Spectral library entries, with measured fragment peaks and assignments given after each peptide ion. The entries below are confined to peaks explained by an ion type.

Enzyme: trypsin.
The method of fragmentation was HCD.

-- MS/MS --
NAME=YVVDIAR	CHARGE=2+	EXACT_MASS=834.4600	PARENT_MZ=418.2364
No.;peak_mz;Relative intensity;annotation
1;136.08;100;immonium Y
2;158.09;4;y1-NH3
3;175.12;24;y1
4;185.13;2;internal-IA
5;229.13;5;y2-NH3
6;235.14;63;a2
7;246.16;3;y2
8;263.14;10;b2
9;328.19;3;y6-NH3++
10;359.24;30;y3
11;457.24;3;y4-NH3
12;474.27;21;y4
13;573.33;65;y5
14;672.40;11;y6
Posterior probability: 0.99